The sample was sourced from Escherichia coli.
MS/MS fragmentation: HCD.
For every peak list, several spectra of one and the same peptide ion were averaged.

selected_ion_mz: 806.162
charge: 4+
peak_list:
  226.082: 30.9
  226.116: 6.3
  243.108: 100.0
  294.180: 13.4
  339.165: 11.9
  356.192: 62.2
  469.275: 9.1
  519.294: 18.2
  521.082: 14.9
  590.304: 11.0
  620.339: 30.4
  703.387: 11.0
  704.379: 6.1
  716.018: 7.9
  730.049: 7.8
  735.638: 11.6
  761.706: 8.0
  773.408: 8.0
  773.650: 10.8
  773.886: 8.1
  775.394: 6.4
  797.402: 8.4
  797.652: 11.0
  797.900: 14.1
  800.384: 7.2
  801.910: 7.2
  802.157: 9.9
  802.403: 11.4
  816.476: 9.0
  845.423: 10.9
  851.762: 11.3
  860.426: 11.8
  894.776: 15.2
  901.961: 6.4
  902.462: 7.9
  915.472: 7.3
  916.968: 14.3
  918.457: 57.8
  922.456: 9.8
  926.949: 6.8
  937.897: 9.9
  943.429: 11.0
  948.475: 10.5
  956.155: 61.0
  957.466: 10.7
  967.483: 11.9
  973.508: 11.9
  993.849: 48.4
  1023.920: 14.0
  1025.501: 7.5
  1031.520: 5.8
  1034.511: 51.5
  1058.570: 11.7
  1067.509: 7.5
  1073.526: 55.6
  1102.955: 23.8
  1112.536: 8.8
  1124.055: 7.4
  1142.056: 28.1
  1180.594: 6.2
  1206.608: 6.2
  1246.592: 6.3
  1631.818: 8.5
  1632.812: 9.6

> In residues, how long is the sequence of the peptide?
It contains 29 residues.

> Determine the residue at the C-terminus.
Lysine, i.e. K.

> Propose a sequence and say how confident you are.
{"NQLLAEAAKHPDMLTSVRPN(deam)GLEDTPQFK": "confident"}

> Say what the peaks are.
b2-NH3 (226.082), internal PQ (226.116), b2 (243.108), y2 (294.180), b3-NH3 (339.165), b3 (356.192), b4 (469.275), y4 (519.294), y5 (620.339), y19 3+ (716.018), b20 3+ (730.049), y20 3+ (761.706), p-NH3 4+ (801.910), p-NH3 4+ isotope (802.157), p-NH3 4+ 2nd isotope (802.403), y15 2+ (845.423), y23 3+ (851.762), y24 3+ (894.776), y16 2+ (901.961), y16 2+ isotope (902.462), y25 3+ (918.457), y26 3+ (956.155), y17 2+ (967.483), y27 3+ (993.849), y9 (1034.511), b10-H2O (1058.570), y19 2+ (1073.526), y20 2+ (1142.056), y11 (1246.592)

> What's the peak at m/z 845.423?
That's y15 2+ at m/z 845.423, in other words the last 15 residues (TSVRPNGLEDTPQFK), charge 2+.

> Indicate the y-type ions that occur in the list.
y2, y4, y5, y9, y11, y15, y16, y17, y19, y20, y23, y24, y25, y26 and y27.